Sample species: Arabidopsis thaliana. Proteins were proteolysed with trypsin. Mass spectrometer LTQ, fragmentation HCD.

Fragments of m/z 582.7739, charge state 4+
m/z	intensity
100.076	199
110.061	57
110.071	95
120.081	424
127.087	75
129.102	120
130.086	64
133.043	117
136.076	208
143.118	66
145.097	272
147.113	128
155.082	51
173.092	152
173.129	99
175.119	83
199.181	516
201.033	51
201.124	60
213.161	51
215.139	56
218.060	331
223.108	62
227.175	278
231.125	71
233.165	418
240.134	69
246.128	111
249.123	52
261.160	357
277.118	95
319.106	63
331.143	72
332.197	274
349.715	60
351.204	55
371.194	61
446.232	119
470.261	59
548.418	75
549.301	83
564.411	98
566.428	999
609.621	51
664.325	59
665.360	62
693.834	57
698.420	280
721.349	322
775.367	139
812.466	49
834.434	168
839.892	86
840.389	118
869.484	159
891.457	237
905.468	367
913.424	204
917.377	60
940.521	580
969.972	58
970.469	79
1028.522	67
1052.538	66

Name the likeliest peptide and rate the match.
{"ATGC(+57.02)IFEYDDKHPEGSGIGFK": "firm, 99%"}

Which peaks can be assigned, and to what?
120.081: imm(F)
261.160: y5^2+
145.097: a2
891.457: y9
136.076: imm(Y)
913.424: y16^2+
173.092: b2
775.367: y14^2+
147.113: y1
129.102: y1-H2O
446.232: y9^2+
840.389: y15^2+ isotope
133.043: imm(C(cam))
110.071: imm(H)
839.892: y15^2+
970.469: y17^2+ isotope
331.143: int. GC(+57.02)I
1028.522: y10
130.086: y1-NH3
319.106: int. TGC(+57.02)
665.360: y7
969.972: y17^2+
693.834: y13^2+
351.204: y3
155.082: b2-H2O